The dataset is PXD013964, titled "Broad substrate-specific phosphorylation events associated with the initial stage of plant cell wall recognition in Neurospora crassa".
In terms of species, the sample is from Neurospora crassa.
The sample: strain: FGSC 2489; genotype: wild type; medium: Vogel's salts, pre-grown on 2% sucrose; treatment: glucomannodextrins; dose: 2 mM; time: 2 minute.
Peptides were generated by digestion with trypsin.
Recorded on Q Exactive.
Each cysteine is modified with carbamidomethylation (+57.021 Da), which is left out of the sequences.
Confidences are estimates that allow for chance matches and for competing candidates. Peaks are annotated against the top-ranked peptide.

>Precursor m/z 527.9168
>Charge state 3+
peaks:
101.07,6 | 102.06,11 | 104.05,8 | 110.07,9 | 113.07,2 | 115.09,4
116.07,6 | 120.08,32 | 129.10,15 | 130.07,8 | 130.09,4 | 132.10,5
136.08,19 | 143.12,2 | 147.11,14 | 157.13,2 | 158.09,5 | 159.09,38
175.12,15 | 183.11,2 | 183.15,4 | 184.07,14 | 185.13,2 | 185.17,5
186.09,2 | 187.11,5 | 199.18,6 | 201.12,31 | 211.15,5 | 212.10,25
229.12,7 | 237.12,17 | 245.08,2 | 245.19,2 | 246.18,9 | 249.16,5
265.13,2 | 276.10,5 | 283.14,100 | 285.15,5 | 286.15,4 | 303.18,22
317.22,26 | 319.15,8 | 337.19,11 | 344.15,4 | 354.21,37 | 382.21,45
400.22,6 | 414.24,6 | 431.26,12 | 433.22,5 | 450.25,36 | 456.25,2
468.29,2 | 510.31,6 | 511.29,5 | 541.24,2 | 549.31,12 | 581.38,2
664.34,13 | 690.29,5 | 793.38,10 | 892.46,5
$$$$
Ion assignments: 175.12 = y1 +R | 303.18 = y3 +GA | 450.25 = y4 +F | 549.31 = y5 +V | 664.34 = y6 +D | 793.38 = y7 +E | 892.46 = y8 +V | 229.12 = b2 +DL | 690.29 = b6 | 158.09 = y1-NH3 | 286.15 = y3-NH3 | 433.22 = y4-NH3 | 541.24 = b5-H2O | 201.12 = a2 | 276.10 = internal SGM | 344.15 = internal VED | 102.06 = immonium E | 104.05 = immonium M | 120.08 = immonium F | 159.09 = immonium W
Top candidate: DLWSGMVEDVFGAR (near certain, 99%)
PTMs: none
Formula: C70H104N18O22S
Error: -0.5 ppm
Explained intensity: 36%
Cleavages seen: 8 of 13
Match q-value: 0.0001
Source protein: Uncharacterized protein (NCU04287, F5HGN4)
Protein positions: 207-220
Observed mass: 1580.729 Da